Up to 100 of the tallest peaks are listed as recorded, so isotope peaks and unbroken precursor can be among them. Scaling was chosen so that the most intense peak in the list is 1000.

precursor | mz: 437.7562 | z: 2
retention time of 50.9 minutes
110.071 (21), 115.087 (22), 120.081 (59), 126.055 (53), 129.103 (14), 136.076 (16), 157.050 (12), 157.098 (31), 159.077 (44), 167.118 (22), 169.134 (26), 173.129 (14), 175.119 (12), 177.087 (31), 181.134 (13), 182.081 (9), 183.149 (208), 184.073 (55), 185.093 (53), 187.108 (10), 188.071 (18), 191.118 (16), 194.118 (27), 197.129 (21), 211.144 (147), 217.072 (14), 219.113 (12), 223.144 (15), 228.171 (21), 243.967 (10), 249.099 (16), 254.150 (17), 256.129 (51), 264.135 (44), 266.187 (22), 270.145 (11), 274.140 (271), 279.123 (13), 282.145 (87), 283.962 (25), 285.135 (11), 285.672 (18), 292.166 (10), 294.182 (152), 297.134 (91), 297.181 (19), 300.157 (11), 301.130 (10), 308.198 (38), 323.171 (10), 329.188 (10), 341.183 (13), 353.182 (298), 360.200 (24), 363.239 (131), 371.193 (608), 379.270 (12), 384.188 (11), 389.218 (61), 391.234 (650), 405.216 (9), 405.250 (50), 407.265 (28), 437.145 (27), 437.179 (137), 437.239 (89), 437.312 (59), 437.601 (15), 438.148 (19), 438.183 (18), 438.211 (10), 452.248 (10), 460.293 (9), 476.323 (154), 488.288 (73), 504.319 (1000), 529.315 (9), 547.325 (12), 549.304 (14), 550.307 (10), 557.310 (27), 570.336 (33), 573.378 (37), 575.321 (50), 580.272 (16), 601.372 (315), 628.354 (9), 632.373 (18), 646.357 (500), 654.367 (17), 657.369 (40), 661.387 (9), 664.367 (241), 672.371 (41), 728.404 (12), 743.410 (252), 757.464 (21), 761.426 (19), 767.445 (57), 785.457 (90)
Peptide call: IPPPVPPSA - firm
Molecular formula: C42H67N9O11; Calculated mass: 873.4960 Da; Mass error: +2.1 ppm; Intensity explained: 77%; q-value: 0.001; From protein: Dual specificity protein phosphatase 4 (DUSP4, Q13115); Residues: 167-175; Stretches of unproven order: none
Fragment ions: internal-PS-CO = 157.10, y2-H2O = 159.08, internal-PV-CO = 169.13, y2 = 177.09, a2 = 183.15, internal-PS = 185.09, internal-PV = 197.13, b2 = 211.14, y3-H2O = 256.13, internal-PPS-H2O = 264.14, y3 = 274.14, internal-PPS = 282.15, internal-PPP = 292.17, internal-PPV = 294.18, b3 = 308.20, y4-H2O = 353.18, y4 = 371.19, internal-PPPV = 391.23, b4 = 405.25, y5-H2O = 452.25, a5 = 476.32, internal-PPPVP = 488.29, b5 = 504.32, y6-H2O = 549.30, y6-H2O 13C = 550.31, a6 = 573.38, internal-PPVPPS = 575.32, b6 = 601.37, y7-H2O = 646.36, y7 = 664.37, y8-H2O = 743.41, a8 = 757.46, y8 = 761.43, b8-H2O = 767.45, b8 = 785.46

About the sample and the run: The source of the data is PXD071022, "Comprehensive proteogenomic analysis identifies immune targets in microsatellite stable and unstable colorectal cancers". Material from Homo sapiens was analysed. Conditions of this sample: material: primary tumor tissue (colon); clinical group: colorectal adenocarcinoma; extract: HLA class I peptides (W6/32 immunoprecipitation). Was there a digestion step? No, the peptides were measured without protease treatment. The peptides were measured on Orbitrap Ascend.